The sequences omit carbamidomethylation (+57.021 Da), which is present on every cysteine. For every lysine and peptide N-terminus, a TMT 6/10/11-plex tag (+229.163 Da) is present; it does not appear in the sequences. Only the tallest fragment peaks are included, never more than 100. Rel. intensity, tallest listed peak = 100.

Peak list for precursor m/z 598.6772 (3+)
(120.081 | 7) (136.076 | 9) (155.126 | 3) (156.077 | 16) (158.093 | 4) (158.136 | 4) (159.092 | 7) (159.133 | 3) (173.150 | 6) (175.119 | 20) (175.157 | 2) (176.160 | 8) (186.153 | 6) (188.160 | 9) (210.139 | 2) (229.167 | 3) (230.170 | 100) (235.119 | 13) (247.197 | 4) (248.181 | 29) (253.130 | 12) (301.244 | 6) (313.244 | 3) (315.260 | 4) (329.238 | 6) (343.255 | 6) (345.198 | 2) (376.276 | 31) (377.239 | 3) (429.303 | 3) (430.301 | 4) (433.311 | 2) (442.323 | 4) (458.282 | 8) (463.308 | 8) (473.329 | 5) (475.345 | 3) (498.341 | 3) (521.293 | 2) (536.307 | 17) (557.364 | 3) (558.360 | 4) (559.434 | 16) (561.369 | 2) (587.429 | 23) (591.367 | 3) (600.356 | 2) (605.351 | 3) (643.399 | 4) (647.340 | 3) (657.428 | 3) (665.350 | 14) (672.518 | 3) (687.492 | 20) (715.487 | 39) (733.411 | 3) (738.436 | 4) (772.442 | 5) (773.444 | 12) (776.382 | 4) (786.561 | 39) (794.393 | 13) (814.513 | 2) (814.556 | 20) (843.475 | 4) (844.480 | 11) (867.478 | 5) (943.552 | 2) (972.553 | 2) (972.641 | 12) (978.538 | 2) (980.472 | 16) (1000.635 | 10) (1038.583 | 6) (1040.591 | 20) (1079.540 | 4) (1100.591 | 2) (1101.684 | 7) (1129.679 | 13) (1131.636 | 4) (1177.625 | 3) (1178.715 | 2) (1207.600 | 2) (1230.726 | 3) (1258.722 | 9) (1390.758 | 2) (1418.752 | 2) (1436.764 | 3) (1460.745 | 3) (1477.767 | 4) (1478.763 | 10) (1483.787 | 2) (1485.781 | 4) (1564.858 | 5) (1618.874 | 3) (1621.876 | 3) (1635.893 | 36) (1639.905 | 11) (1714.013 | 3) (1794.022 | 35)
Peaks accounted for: {"376.276": "y1 +K", "536.307": "y2 +C", "665.350": "y3 +E", "794.393": "y4 +E", "980.472": "y5 +W", "1079.540": "y6 +V", "1207.600": "y7 +Q", "587.429": "b1 +K", "715.487": "b2 +Q", "814.556": "b3 +V", "1000.635": "b4 +W", "1129.679": "b5 +E", "1258.722": "b6 +E", "1418.752": "b7 +C", "647.340": "y3-H2O", "776.382": "y4-H2O", "559.434": "a1", "687.492": "a2", "786.561": "a3", "972.641": "a4", "1101.684": "a5", "1230.726": "a6", "1390.758": "a7", "1794.022": "p", "159.092": "imm W", "230.170": "tag ion"}
Candidates:
1) KQVWEECK: 99%
Mods: only the fixed ones; Chemical formula: C72[13C]12H135N16[15N]3O21S; Calculated monoisotopic mass: 1793.0114 Da; Intensity explained: 51%; Bonds covered: 7 of 7; Observed mass: 1793.010 Da; Order not fixed by the main ion series: none

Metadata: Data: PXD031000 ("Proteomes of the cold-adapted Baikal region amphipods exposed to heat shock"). Experimental condition: organism: Eulimnogammarus cyaneus; material: whole body; mixed conditions: heat shock (24.6 °C, 24 h), control 6 °C before and after exposition, pooled reference. The protein sample was treated with trypsin for digestion. The experiment used Q Exactive as its mass spectrometer. Multiply charged fragments may be listed at their singly charged m/z, since the data were charge-deconvoluted.